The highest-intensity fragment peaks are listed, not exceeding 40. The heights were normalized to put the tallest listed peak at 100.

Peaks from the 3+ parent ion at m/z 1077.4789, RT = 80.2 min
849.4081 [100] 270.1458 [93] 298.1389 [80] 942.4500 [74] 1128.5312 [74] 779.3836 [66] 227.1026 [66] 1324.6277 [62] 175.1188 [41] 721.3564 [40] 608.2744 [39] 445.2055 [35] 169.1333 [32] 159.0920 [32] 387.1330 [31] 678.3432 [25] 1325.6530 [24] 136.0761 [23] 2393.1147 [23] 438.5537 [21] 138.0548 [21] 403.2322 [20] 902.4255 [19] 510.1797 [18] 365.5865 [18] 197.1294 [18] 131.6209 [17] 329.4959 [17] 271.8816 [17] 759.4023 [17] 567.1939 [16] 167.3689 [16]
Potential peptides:
1. (carb)-M(ox)DVFYLQPEC(cam)SSSTDSPVWYTSTSLDR, probability 0.90
PTMs: carbamylation on the N-terminus, oxidation on M1 and carbamidomethylation on C10; Molecular formula: C139H204N34O51S2; Theoretical neutral mass: 3229.3856 Da; Precursor error: +9.1 ppm; Explained intensity: 38%; Bond coverage: 7 of 26
Assignments: 175.1188 is y1+, 403.2322 is y3+, 678.3432 is y6+, 779.3836 is y7+, 942.4500 is y8+, 1128.5312 is y9+, 1324.6277 is y11+, 387.1330 is b3-H2O+, 136.0761 is Imm-Y, 159.0920 is Imm-W

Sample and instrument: The sample was prepared from Homo sapiens. Sample details: material: colon tissue; method: LC-MS/MS, Q Exactive HF. Protease: trypsin. Fragmentation = HCD.